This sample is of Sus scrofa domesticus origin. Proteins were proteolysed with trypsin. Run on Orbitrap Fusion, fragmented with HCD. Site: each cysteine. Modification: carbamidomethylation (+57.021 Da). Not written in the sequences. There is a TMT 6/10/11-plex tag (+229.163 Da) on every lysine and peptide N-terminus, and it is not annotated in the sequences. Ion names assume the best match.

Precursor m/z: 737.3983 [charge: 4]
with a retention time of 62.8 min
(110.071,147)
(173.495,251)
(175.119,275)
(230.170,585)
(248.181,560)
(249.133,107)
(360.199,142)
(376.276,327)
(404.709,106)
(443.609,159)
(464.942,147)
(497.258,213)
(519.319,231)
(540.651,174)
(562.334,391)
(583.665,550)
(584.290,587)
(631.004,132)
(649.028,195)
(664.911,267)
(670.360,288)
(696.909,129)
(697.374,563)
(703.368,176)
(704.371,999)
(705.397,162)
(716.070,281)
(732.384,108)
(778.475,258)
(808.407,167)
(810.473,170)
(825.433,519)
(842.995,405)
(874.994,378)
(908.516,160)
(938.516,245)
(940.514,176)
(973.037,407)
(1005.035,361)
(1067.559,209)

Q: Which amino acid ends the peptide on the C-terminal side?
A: The residue is arginine (R).

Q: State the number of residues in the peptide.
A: Residue count: 19.

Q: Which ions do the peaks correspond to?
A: y1 (175.119), y3 (360.199), y4 (497.258), y4(2+) (249.133), y5 (584.290), y6 (697.374), y7 (825.433), y8 (938.516), y9 (1067.559), b6(2+) (696.909), b6(3+) (464.942), b8(2+) (810.473), b8(3+) (540.651), b9(2+) (874.994), b9(3+) (583.665), b10(2+) (940.514), b11(2+) (1005.035), b11(3+) (670.360), y7-NH3 (808.407), y7-NH3(2+) (404.709), imm(H) (110.071), whole tag (230.170)

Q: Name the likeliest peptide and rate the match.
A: KKM[Oxidation]EGDLNEMEIQLSHANR, probability 0.99

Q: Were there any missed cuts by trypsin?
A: Yes: after K1 and K2 (2 in all).

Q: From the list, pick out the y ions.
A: y1, y3, y4, y5, y6, y7, y8 and y9.